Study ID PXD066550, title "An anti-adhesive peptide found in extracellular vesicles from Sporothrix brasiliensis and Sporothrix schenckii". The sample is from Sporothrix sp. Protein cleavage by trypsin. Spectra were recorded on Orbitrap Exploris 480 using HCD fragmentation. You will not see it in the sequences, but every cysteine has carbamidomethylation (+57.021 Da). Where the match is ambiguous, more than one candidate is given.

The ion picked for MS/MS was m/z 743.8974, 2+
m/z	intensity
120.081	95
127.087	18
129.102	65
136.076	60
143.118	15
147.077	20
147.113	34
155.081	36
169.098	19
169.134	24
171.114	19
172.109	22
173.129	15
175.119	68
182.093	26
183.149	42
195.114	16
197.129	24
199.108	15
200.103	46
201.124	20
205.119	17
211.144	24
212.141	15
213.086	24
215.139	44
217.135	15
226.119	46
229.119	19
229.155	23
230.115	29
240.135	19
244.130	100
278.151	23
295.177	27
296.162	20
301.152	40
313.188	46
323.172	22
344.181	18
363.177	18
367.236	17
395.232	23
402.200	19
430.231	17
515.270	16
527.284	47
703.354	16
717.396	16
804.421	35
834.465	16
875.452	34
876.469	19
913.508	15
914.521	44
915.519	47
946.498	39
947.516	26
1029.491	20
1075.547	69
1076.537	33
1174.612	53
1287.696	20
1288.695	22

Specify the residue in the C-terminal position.
R (arginine).

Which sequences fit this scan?
QAIVEAASSILNDR
Reliability: 99%
Alternative assignments: n/a

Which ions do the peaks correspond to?
y1 (175.12), y6 (717.40), y7 (804.42), y8 (875.45), y9 (946.50), y10 (1075.55), y11 (1174.61), y12 (1287.70), b2 (200.10), b3 (313.19), b2-18 (182.09), b3-18 (295.18), b3-17 (296.16), b4-17 (395.23), a2 (172.11), internal AAS (230.12), y12 isotope (1288.70)

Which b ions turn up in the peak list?
b2 and b3.

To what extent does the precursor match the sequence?
Theory gives m/z 743.8966; the error is then +1.0 ppm.